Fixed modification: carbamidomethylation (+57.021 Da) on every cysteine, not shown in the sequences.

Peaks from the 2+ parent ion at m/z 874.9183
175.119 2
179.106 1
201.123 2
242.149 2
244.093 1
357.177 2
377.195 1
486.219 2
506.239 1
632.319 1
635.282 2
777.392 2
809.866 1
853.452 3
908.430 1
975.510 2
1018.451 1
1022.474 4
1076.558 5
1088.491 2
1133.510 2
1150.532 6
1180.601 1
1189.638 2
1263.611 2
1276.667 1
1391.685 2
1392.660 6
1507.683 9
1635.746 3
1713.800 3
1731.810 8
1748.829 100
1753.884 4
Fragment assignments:
175.119 → y1 +R
377.195 → y3 +MA
506.239 → y4 +E
635.282 → y5 +E
777.392 → y6 +K(me)
908.430 → y7 +M
1022.474 → y8 +N
1150.532 → y9 +Q
1263.611 → y10 +I
1392.660 → y11 +E
1507.683 → y12 +D
1635.746 → y13 +Q
242.149 → b2 +LQ
357.177 → b3 +D
486.219 → b4 +E
1133.510 → y9-NH3
809.866 → y13-NH3^2
1748.829 → prec
Putative IDs: {"LQDEIQNMK(me)EEMAR": "90%"}
PTMs: methylation on K9
Calculated mass: 1747.8233 Da
Precursor mass error: -0.7 ppm
Share of listed intensity explained: 79%
Organism: Homo sapiens
Neutral mass: 1747.822 Da
Residues the ladder does not order: M12-A13

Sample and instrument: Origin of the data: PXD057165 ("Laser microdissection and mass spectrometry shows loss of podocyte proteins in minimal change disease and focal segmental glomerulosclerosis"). The sample material stems from Homo sapiens. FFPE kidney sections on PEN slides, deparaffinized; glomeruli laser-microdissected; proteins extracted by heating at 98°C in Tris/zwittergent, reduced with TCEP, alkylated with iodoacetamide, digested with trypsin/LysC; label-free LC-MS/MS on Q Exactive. Cleavage enzyme: trypsin. Instrument for these spectra: Q Exactive.